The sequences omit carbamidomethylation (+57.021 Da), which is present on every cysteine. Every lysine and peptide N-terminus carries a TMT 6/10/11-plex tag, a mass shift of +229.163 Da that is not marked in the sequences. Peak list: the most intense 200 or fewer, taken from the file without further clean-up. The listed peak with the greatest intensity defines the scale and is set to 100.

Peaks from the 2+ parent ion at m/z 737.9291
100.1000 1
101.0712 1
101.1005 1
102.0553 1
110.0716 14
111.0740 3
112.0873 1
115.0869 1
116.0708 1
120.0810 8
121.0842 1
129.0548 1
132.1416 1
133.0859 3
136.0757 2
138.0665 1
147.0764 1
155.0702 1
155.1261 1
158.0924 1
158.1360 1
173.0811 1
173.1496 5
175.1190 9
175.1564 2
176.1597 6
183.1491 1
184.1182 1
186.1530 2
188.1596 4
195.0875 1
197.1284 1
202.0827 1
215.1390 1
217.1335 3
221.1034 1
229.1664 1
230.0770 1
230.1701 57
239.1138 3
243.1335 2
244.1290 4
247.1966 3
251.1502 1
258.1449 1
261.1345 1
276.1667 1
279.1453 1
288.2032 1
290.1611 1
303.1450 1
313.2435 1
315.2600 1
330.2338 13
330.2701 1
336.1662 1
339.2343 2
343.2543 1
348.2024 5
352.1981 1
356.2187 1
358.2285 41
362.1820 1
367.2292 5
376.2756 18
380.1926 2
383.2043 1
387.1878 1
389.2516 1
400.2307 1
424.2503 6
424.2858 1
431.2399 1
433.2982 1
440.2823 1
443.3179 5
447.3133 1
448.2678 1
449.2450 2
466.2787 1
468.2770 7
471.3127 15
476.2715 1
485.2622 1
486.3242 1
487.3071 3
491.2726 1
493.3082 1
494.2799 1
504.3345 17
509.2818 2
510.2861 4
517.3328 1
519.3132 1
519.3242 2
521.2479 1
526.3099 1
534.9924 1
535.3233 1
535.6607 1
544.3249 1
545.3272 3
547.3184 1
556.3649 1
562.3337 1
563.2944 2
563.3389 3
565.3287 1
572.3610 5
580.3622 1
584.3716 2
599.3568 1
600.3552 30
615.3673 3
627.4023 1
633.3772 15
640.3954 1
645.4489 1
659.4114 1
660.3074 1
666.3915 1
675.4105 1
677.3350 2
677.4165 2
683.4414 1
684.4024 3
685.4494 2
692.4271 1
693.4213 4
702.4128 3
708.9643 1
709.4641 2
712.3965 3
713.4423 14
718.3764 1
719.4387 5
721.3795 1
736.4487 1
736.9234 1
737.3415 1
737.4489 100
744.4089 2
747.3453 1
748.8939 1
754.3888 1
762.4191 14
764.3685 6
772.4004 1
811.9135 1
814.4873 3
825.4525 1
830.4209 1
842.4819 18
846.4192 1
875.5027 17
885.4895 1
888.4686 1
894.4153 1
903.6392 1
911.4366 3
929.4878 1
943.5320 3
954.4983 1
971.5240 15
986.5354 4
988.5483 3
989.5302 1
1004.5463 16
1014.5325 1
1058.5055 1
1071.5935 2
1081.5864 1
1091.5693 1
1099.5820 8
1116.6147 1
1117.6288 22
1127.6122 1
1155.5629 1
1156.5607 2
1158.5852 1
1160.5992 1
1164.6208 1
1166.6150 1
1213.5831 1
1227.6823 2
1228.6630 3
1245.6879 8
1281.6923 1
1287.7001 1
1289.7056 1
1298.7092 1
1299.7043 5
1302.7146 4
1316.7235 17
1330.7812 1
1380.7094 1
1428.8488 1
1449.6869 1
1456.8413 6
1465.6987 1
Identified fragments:
376.2756	y1+
504.3345	y2+
633.3772	y3+
762.4191	y4+
875.5027	y5+
1004.5463	y6+
1117.6288	y7+
358.2285	b1+
471.3127	b2+
600.3552	b3+
713.4423	b4+
842.4819	b5+
971.5240	b6+
1099.5820	b7+
486.3242	y2-H2O+
487.3071	y2-NH3+
615.3673	y3-H2O+
744.4089	y4-H2O+
986.5354	y6-H2O+
825.4525	b5-NH3+
954.4983	b6-NH3+
330.2338	a1+
443.3179	a2+
572.3610	a3+
685.4494	a4+
814.4873	a5+
943.5320	a6+
1071.5935	a7+
215.1390	int. IE-CO
243.1335	int. IE
356.2187	int. IEL
485.2622	int. IELE
101.0712	immonium Q
102.0553	immonium E
230.1701	whole tag
Suggested sequence: QIELEEQK (near certain)
Monoisotopic mass: 1473.8445 Da
Explained intensity: 49%
Backbone bonds with an ion: 7 of 7
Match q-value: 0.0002

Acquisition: Organism(s): Staphylococcus aureus. Recorded for this sample: tmt mix: ticagrelor doses and temperatures (2D thermal proteome profiling). Protease for the digest: trypsin. Run on Q Exactive.